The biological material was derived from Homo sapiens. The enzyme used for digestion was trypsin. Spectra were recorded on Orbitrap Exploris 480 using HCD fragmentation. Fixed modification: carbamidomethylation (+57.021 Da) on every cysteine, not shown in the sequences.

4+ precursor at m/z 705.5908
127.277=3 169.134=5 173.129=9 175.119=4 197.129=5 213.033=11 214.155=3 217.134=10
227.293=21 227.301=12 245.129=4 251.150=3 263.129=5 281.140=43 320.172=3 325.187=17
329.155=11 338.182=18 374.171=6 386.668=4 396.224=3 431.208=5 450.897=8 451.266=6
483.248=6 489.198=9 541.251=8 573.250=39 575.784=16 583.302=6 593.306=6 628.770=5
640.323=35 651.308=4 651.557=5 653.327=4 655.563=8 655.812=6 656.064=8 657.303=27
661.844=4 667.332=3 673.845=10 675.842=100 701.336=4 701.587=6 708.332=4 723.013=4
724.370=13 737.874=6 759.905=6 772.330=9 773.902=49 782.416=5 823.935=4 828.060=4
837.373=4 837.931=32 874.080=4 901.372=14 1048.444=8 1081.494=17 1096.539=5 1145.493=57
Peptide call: SIHLSDERNLNAPVQPFEDPEHM[Oxidation]K (prob. 99%)
Modified residues: oxidation on M23
Error: -0.1 ppm
Cleavages seen: 15 of 23
From protein: Prolow-density lipoprotein receptor-related protein 1 (LRP1, Q07954)
Species: Homo sapiens
Precursor neutral mass: 2818.334 Da
Residues whose order the peaks leave open: S1-I2, S5-D6, E7-L10, P20-E21, H22-K24
Assignments:
- 169.134: internal-PV-CO
- 173.129: a2
- 197.129: internal-PV
- 217.134: b4-H2O²⁺
- 245.129: internal-PF
- 251.150: internal-IH
- 320.172: b3-H2O
- 325.187: internal-PVQ
- 329.155: y5²⁺
- 338.182: b3
- 374.171: internal-PFE
- 386.668: y6²⁺
- 396.224: internal-LNAP
- 431.208: y3
- 450.897: b12³⁺
- 451.266: b4
- 483.248: b13³⁺
- 489.198: internal-PFED
- 541.251: y9-CH4SO²⁺
- 573.250: y9²⁺
- 583.302: b10²⁺
- 593.306: y5-CH4SO
- 628.770: y10-NH3²⁺
- 640.323: b11²⁺
- 653.327: b6
- 655.563: y22⁴⁺
- 655.812: y22⁴⁺ isotope
- 656.064: y22⁴⁺ 2nd isotope
- 657.303: y5
- 667.332: b12-NH3²⁺
- 675.842: b12²⁺
- 701.336: precursor-NH3⁴⁺
- 701.587: precursor-NH3⁴⁺ isotope
- 708.332: y6-CH4SO
- 723.013: y18³⁺
- 724.370: b13²⁺
- 772.330: y6
- 773.902: b14²⁺
- 828.060: y21³⁺
- 837.373: y7-CH4SO
- 837.931: b15²⁺
- 901.372: y7
- 1048.444: y8
- 1081.494: y9-CH4SO
- 1145.493: y9